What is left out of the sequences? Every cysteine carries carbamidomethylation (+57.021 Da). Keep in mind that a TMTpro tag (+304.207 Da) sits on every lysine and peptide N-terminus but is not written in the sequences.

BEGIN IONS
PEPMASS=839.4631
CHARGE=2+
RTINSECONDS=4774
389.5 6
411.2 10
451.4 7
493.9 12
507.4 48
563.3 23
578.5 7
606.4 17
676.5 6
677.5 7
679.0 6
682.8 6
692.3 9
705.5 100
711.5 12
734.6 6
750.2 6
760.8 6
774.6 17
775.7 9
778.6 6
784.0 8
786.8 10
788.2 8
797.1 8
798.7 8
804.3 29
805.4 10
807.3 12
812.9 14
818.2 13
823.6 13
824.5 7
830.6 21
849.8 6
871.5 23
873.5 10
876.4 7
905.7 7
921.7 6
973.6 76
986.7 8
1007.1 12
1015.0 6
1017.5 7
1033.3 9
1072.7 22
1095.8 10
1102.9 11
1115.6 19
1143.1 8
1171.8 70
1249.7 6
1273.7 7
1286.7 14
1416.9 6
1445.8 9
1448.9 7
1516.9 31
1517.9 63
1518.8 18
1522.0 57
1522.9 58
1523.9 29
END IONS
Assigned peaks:
mz,ion
563.3,y5
692.3,y6
805.4,y7
876.4,y8
973.6,y9
1072.7,y10
1171.8,y11
1286.7,y12
507.4,b2
606.4,b3
705.5,b4
873.5,b6
986.7,b7
1115.6,b8
1416.9,b11
578.5,a3
677.5,a4
774.6,a5
830.6,parent-18^2+
Plausible peptides:
* SDVVPAIEMAVSR | 99%
Molecular formula: C66[13C]7H125N17[15N]2O23S | Calculated monoisotopic mass: 1676.9092 Da | Mass error: +1.5 ppm | Share of listed intensity explained: 44% | Cleavages seen: 9 of 12 | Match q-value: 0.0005 | Neutral mass: 1676.912 Da | Residues the ladder does not order: M9-V11, S12-R13

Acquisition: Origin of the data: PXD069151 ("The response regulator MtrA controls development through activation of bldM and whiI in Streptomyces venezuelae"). The specimen is from Streptomyces venezuelae. Mycelium from 5-day agar colonies lysed (SDS, French press, boiling), methanol/chloroform precipitated, trypsin digested, TMT16plex (12 channels) labelled, pooled, high-pH reversed-phase fractionated, analysed on Orbitrap Eclipse with RTS. The enzyme used for digestion was trypsin. Fragment spectra were generated by CID and measured on Orbitrap Eclipse. The fragment scans are low resolution (about ±0.5 m/z).